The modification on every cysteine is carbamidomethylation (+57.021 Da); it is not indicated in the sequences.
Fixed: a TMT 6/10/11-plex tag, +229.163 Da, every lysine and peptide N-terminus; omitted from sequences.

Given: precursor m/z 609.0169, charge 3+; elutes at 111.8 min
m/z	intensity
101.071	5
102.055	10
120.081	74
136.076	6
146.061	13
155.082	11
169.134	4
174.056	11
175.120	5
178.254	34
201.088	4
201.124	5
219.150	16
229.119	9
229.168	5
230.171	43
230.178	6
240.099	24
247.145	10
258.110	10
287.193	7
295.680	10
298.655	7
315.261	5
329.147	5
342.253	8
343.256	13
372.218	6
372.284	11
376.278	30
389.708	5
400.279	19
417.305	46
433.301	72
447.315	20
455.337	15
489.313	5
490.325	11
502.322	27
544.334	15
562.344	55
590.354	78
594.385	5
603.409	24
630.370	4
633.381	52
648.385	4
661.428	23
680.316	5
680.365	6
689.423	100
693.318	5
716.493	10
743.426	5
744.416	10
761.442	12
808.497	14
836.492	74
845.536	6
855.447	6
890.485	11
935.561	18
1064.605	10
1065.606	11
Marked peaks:
376.278	y1
433.301	y2
562.344	y3
633.381	y4
761.442	y5
890.485	y6
287.193	b1
400.279	b2
590.354	b3
689.423	b4
836.492	b5
935.561	b6
1064.605	b7
544.334	y3-H2O
743.426	y5-H2O
744.416	y5-NH3
372.218	y5-H2O^2+
372.284	a2
661.428	a4
808.497	a5
201.088	internal-AE
201.124	internal-VE-CO
219.150	internal-VF-CO
229.119	internal-VE
240.099	internal-EQ-H2O
247.145	internal-VF
258.110	internal-EQ
329.147	internal-EQA
101.071	Imm-Q
102.055	Imm-E
120.081	Imm-F
230.171	intact tag
1065.606	b7 isotope
Match: GIW(+3.99)VFVEQAEGK (0.90)
Mods: oxidation to kynurenine on W3 | Elemental formula: C79[13C]8H135N17[15N]2O23 | Theoretical neutral mass: 1824.0187 Da | Explained intensity: 71% | From protein: Electron transfer flavoprotein alpha/beta-subunit (Dhaf_2861, B8FXG5) | Protein positions: 4-15 | Observed mass: 1824.029 Da

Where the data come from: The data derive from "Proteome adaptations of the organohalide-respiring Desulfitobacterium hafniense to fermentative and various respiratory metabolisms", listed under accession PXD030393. The material is from Desulfitobacterium hafniense DCB-2. Sample conditions: strain: DCB-2; material: cells; extract: OFF-Gel peptide fraction; fraction: 02. Cleavage enzyme: trypsin. Setup: Orbitrap Fusion Lumos, HCD.